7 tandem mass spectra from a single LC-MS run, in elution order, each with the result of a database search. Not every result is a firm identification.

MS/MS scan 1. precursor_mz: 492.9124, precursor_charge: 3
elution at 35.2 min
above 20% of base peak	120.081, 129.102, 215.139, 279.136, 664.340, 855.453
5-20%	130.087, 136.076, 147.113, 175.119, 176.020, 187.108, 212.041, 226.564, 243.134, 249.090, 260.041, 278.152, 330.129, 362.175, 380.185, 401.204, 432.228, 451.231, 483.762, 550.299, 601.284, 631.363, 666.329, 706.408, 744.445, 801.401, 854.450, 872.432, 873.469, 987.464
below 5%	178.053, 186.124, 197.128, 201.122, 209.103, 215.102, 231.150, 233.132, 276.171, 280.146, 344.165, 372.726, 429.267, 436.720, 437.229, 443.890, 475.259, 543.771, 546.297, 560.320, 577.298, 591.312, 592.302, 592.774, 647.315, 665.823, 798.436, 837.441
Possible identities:
#1 FKDVDAHNVFER, probability 0.99
Organism: Fervidobacterium pennivorans | Residues the ladder does not order: F10-E11
Assigned peaks: 120.08 immonium F | 175.12 y1 | 276.17 b2 | 330.13 int. DVD | 401.20 y6²⁺ | 436.72 y7²⁺ | 443.89 y11³⁺ | 451.23 y3 | 543.77 y9²⁺ | 550.30 y4 | 592.77 y10-NH3²⁺ | 601.28 y10²⁺ | 647.32 y5-NH3 | 664.34 y5 | 801.40 y6 | 872.43 y7 | 987.46 y8

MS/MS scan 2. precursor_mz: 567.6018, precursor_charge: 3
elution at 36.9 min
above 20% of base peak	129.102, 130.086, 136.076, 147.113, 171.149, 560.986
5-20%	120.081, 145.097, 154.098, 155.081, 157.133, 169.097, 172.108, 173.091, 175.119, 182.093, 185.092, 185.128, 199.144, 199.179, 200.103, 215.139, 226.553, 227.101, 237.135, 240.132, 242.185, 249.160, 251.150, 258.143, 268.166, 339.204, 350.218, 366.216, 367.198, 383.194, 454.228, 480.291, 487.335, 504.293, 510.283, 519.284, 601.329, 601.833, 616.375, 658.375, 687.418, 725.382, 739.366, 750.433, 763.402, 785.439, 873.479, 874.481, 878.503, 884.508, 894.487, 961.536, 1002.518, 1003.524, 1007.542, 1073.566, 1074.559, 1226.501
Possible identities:
#1 VVYIDQGHSNDYYK, probability 0.60
Assigned peaks: 129.10 y1-H2O | 130.09 y1-NH3 | 136.08 immonium Y | 147.11 y1 | 171.15 a2 | 199.14 b2 | 1226.50 y10
Apparently also in the isolation window: QAAILKAEGEAEAIKR [z=3] - 175.12 y1 | 200.10 b2 | 487.34 y4 | 616.38 y5 | 687.42 y6 | 873.48 y8 | 1002.52 y9 | 1073.57 y10

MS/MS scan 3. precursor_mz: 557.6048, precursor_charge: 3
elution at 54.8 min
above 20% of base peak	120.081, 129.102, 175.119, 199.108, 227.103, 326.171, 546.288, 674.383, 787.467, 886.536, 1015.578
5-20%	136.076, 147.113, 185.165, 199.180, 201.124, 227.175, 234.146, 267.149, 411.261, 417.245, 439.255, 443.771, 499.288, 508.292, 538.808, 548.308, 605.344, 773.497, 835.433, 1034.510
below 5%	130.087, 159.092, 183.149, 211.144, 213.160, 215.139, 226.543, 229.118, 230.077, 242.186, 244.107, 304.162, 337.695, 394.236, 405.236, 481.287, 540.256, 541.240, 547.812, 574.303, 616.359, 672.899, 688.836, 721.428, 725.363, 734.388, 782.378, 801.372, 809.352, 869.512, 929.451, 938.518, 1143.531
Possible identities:
#1 FFNDISAERIEDSK, probability 0.90
Organism: Fervidobacterium pennivorans | Residues the ladder does not order: N3-D4, S6-D12
Assigned peaks: 120.08 immonium F | 129.10 y1-H2O | 130.09 y1-NH3 | 147.11 y1 | 234.15 y2 | 267.15 a2 | 574.30 y10²⁺ | 688.84 y12²⁺ | 1034.51 y9
Apparently also in the isolation window: FYKNTAITESIVMR [z=3] - 175.12 y1 | 605.34 y5 | 725.36 b6 | 734.39 y6 | 835.43 y7

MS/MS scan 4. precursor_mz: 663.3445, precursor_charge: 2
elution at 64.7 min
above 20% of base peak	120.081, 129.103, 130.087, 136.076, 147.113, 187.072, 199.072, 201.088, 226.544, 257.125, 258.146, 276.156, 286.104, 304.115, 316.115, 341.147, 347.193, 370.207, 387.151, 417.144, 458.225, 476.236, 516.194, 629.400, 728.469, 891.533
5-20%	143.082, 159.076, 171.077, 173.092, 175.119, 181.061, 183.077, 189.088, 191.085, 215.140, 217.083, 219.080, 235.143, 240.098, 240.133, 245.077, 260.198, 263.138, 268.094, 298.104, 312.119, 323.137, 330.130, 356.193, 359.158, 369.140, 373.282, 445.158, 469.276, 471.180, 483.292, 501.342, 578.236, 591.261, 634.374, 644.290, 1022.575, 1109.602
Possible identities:
#1 ESSMYVGAQLLK, probability 0.99
Organism: Fervidobacterium pennivorans | Residues the ladder does not order: E1-S2, G7-A8
Assigned peaks: 129.10 y1-H2O | 130.09 y1-NH3 | 136.08 immonium Y | 147.11 y1 | 189.09 a2 | 199.07 b2-H2O | 217.08 b2 | 257.13 int. GAQ | 260.20 y2 | 286.10 b3-H2O | 304.12 b3 | 356.19 int. VGAQ | 370.21 int. GAQL | 373.28 y3 | 417.14 b4-H2O | 501.34 y4 | 629.40 y6 | 728.47 y7 | 891.53 y8 | 1022.58 y9 | 1109.60 y10

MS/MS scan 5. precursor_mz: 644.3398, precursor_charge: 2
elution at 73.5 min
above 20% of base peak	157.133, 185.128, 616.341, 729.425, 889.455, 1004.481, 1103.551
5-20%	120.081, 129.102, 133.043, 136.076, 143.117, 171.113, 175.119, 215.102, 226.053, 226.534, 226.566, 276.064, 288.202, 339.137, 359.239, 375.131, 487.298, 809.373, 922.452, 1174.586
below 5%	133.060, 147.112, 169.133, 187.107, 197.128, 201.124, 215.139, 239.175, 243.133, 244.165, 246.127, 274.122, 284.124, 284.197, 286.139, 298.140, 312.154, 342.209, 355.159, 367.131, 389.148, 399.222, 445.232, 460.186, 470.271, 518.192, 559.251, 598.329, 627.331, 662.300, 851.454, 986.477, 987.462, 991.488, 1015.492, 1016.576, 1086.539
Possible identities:
#1 LAVDC[Carbamidomethyl]IEQALR, probability 0.99
Organism: Fervidobacterium pennivorans | Residues the ladder does not order: none
Assigned peaks: 133.04 immonium C(cam) | 143.12 int. AV-CO | 157.13 a2 | 171.11 int. AV | 175.12 y1 | 185.13 b2 | 187.11 int. VD-CO | 215.10 int. VD | 215.14 int. IE-CO | 243.13 int. IE | 246.13 int. C[Carbamidomethyl]I-CO | 274.12 int. C[Carbamidomethyl]I | 276.06 int. DC[Carbamidomethyl] | 284.20 b3 | 286.14 int. AVD | 288.20 y2 | 342.21 y3-NH3 | 359.24 y3 | 375.13 int. VDC[Carbamidomethyl] | 389.15 int. DC[Carbamidomethyl]I | 399.22 b4 | 445.23 y7²⁺ | 470.27 y4-NH3 | 487.30 y4 | 518.19 int. DC[Carbamidomethyl]IE | 559.25 b5 | 598.33 y5-H2O | 616.34 y5 | 729.43 y6 | 889.46 y7 | 986.48 y8-H2O | 987.46 y8-NH3 | 1004.48 y8 | 1103.55 y9 | 1174.59 y10

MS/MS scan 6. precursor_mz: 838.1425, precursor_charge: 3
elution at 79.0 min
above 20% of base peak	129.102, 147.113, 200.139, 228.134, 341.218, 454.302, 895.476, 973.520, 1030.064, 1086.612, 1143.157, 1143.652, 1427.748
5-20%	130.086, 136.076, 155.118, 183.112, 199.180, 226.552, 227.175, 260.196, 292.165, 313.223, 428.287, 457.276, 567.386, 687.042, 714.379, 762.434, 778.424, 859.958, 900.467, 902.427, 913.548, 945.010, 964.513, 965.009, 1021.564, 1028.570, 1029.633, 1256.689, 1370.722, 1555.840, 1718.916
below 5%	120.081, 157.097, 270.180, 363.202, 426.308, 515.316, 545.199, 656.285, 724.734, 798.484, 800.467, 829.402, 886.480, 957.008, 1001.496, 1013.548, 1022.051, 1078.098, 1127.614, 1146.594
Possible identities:
#1 NILLLGVAYKGNIDDLRESPALK, probability 0.99
Organism: Fervidobacterium pennivorans | Residues the ladder does not order: N1-I2, I13-D14, R17-E18, P20-A21
Assigned peaks: 129.10 y1-H2O | 130.09 y1-NH3 | 136.08 immonium Y | 147.11 y1 | 157.10 int. GV | 199.18 int. IL-CO | 200.14 a2 | 227.18 int. IL | 228.13 b2 | 260.20 y2 | 270.18 int. LGV | 292.17 int. YK | 313.22 a3 | 341.22 b3 | 363.20 int. AYK | 426.31 a4 | 428.29 y4 | 454.30 b4 | 457.28 y8²⁺ | 515.32 y5 | 567.39 b5 | 714.38 y13²⁺ | 724.73 y20³⁺ | 762.43 y21³⁺ | 778.42 y14²⁺ | 800.47 y7 | 859.96 y15²⁺ | 895.48 y16²⁺ | 913.55 y8 | 945.01 y17²⁺ | 964.51 y18-H2O²⁺ | 965.01 y18-NH3²⁺ | 973.52 y18²⁺ | 1028.57 y9 | 1030.06 y19²⁺ | 1078.10 y20-NH3²⁺ | 1086.61 y20²⁺ | 1143.16 y21²⁺ | 1143.65 y21²⁺+i | 1256.69 y11 | 1370.72 y12 | 1427.75 y13 | 1555.84 y14 | 1718.92 y15

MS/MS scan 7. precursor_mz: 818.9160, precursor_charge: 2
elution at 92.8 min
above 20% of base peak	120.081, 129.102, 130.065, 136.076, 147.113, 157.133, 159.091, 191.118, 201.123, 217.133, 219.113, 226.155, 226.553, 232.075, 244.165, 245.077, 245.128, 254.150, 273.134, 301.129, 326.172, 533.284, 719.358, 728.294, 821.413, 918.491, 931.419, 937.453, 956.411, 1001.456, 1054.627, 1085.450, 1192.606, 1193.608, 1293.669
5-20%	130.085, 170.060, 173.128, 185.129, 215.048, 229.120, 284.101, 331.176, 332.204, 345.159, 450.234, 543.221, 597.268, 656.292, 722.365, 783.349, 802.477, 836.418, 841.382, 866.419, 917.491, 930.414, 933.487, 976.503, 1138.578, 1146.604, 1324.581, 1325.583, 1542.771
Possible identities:
#1 AC[Carbamidomethyl]IFDLDGVIVDTAK, probability 0.90
Organism: Fervidobacterium pennivorans | Residues the ladder does not order: A1-C2, F4-L6, G8-A14
Assigned peaks: 120.08 immonium F | 129.10 y1-H2O | 130.09 y1-NH3 | 147.11 y1 | 201.12 y2-NH3 | 232.08 b2 | 345.16 b3 | 802.48 y8 | 917.49 y9

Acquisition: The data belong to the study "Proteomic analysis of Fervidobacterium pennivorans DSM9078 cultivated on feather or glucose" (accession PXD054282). The biological material was derived from Fervidobacterium pennivorans DSM 9078. Conditions of this sample: strain: DSM 9078; genome: CP003260. Protease for the digest: trypsin. Instrument of acquisition: Orbitrap Exploris 480.